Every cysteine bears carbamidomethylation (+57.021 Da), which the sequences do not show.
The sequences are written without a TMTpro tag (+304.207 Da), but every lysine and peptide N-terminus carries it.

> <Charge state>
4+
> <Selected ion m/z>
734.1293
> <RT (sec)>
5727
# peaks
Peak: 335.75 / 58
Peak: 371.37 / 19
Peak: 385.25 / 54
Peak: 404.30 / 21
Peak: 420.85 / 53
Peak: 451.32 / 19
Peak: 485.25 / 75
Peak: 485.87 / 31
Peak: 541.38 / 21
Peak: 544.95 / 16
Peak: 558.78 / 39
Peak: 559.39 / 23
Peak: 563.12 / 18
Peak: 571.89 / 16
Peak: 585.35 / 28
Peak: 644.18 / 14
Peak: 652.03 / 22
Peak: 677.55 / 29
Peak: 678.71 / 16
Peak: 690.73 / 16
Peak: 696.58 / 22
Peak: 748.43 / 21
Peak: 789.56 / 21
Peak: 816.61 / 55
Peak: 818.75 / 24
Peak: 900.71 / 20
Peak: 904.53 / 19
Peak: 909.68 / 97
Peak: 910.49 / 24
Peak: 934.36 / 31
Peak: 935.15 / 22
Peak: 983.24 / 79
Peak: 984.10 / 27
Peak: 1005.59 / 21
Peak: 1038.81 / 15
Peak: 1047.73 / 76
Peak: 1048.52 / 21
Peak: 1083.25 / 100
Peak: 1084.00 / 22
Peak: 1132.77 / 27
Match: VHEVAEFWCDTIHTGVYPILSR - near certain, 99%
Calculated mass: 2932.4866 Da
Mass error: +0.5 ppm
Bond coverage: 15 of 21
Organism: Homo sapiens
Order taken from the database: C9-D10, T11-I12, P18-R22
Fragment annotation:
- 335.75: b3^2
- 385.25: b4^2
- 404.30: b1
- 420.85: b5^2
- 485.25: b6^2
- 541.38: b2
- 544.95: y14^3
- 558.78: b7^2
- 571.89: y10^2
- 585.35: y5
- 652.03: b8^2
- 677.55: b14^3
- 696.58: b15^3
- 748.43: y6
- 789.56: b10^2
- 816.61: y14^2
- 904.53: y8
- 909.68: y15^2
- 983.24: y16^2
- 1005.59: y9
- 1047.73: y17^2
- 1083.25: y18^2
- 1132.77: y19^2

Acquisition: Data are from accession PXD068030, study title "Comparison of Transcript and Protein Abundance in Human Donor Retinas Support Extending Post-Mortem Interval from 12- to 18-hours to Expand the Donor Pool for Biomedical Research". This one is from Homo sapiens. Proteins were digested with trypsin. Run on Orbitrap Eclipse, fragmented with CID. Fragment masses are of low resolution, good to about 0.5 m/z.